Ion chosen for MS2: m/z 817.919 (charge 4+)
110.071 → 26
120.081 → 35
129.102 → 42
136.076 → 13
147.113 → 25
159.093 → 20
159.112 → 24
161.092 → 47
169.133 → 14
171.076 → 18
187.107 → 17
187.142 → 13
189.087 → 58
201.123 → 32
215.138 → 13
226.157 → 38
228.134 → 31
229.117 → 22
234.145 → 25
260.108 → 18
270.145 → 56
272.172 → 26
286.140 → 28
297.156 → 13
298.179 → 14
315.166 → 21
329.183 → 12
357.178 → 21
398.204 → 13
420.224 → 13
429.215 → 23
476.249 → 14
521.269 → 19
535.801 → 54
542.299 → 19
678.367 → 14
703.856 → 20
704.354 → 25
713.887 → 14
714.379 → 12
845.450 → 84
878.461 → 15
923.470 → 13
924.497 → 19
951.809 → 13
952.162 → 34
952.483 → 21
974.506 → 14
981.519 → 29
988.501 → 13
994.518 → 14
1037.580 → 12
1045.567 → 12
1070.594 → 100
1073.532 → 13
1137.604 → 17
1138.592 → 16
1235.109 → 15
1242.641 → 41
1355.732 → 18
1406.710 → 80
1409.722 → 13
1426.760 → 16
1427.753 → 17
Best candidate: TSVQSVVVGHAVEFEC[Carbamidomethyl]LALGDPKPQVTWSK, probable
Molecular formula: C146H230N38O45S
Calculated mass: 3267.6598 Da
Share of listed intensity explained: 65%
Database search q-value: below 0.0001
Source protein: Basement membrane-specific heparan sulfate proteoglycan core protein (HSPG2, A0AAA9TDR0)
Protein positions: 3505-3534
Species: Bos taurus
Precursor neutral mass: 3267.647 Da
Stretches of unproven order: T1-S2, V3-Q4, S5-V8, G9-H10, A11-E13, F14-L17, G20-D21, P22-K23, P24-V26
What each peak is:
  147.113 y1
  234.145 y2
  420.224 y3
  521.269 y4
  845.450 y7
  1070.594 y9
  535.801 y9²⁺
  1242.641 y11
  1355.732 y12
  678.367 y12²⁺
  1426.760 y13
  713.887 y13²⁺
  988.501 y17²⁺
  1235.109 y22²⁺
  951.809 y26³⁺
  189.087 b2
  994.518 b10
  129.102 y1-H2O
  1409.722 y13-NH3
  171.076 b2-H2O
  270.145 b3-H2O
  398.204 b4-H2O
  161.092 a2
  159.112 int(SV-CO)
  187.107 int(SV)
  201.123 int(VT)
  228.134 int(VQ)
  229.117 int(VE)
  286.140 int(LGD)
  297.156 int(SVQ-H2O)
  315.166 int(SVQ)
  329.183 int(QVT)
  357.178 int(ALGD)
  110.071 Imm-H
  120.081 Imm-F
  159.093 Imm-W
  1427.753 y13 13C

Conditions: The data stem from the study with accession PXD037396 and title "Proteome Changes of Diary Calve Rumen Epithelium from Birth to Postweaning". Biological source: Bos taurus. Sample conditions: strain: Holstein; material: rumen epithelium. Proteins were proteolysed with trypsin. The measurements used Q Exactive HF as the mass spectrometer and HCD for fragmentation.